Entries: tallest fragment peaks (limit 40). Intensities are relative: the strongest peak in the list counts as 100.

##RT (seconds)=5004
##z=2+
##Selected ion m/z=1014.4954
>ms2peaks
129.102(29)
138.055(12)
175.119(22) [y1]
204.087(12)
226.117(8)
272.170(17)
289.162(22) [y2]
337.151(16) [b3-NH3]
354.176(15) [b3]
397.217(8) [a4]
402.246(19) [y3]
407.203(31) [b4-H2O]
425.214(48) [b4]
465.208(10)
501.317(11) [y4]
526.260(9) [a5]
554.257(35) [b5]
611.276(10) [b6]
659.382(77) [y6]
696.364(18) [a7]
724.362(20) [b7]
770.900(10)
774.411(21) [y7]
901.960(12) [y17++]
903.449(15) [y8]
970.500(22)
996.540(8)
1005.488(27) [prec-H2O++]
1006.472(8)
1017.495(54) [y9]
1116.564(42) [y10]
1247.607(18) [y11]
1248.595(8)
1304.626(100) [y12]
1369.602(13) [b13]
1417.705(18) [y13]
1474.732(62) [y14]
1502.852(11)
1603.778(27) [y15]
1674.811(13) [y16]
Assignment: [Gln->pyro-Glu]-QNKAEGLGMVNEDGTVINR
Chance of being right: 0.99
Modified residues: cyclisation to pyroglutamate on the N-terminus; Intensity explained: 83%; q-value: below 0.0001; From protein: Ryanodine receptor 1 (Ryr1, E9PZQ0); Location: 3853-3871; Observed mass: 2026.976 Da

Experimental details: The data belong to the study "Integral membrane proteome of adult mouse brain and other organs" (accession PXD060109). Species: Mus musculus. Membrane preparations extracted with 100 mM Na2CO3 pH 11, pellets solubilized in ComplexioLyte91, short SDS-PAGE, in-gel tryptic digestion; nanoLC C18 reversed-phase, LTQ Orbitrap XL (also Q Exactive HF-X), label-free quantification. Sample details: genotype: wild type; material: skeletal muscle; extract: integral membrane fraction (carbonate-extracted); time: adult. The digesting enzyme was trypsin.